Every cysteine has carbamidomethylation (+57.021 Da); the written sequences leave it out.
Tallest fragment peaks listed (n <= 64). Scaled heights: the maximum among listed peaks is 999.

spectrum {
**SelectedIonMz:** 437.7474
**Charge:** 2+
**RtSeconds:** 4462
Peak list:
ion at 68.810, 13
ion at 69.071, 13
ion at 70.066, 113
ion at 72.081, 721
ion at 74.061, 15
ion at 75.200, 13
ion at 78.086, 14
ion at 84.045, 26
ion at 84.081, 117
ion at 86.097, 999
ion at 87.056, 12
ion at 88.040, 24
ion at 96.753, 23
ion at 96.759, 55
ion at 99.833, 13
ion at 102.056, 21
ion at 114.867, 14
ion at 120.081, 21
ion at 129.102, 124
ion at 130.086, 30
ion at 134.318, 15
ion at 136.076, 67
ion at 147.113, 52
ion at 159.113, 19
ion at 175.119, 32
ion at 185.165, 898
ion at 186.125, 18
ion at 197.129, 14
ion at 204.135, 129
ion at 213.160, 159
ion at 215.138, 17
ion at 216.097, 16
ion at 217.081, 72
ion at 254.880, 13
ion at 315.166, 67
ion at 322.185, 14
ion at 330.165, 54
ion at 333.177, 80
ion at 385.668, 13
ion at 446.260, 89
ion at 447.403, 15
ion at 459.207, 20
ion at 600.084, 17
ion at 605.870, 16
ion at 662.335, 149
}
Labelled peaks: {"72.081": "imm(V)", "84.045": "imm(E-H2O)", "84.081": "imm(K-NH3)", "86.097": "imm(L/I)", "102.056": "imm(E)", "129.102": "y1-H2O+", "130.086": "y1-NH3+", "147.113": "y1+", "185.165": "a2+", "186.125": "y2-H2O+", "204.135": "y2+", "213.160": "b2+", "217.081": "int. SE", "315.166": "y3-H2O+", "330.165": "int. ISE", "333.177": "y3+", "446.260": "y4+", "459.207": "int. SELE", "662.335": "y6+"}
Proposed peptides:
  VISELEGK (confidence 0.99)
PTMs: none | Molecular formula: C38H67N9O14 | Mass error: -0.6 ppm | Backbone bonds with an ion: 5 of 7

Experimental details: The analysed material came from Trichoplax sp. H2. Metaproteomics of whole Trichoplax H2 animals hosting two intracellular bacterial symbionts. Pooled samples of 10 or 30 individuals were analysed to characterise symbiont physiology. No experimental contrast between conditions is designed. Conditions of this sample: material: whole animals. Enzyme used for proteolysis: trypsin. The instrument was Q Exactive, and the fragmentation method was HCD.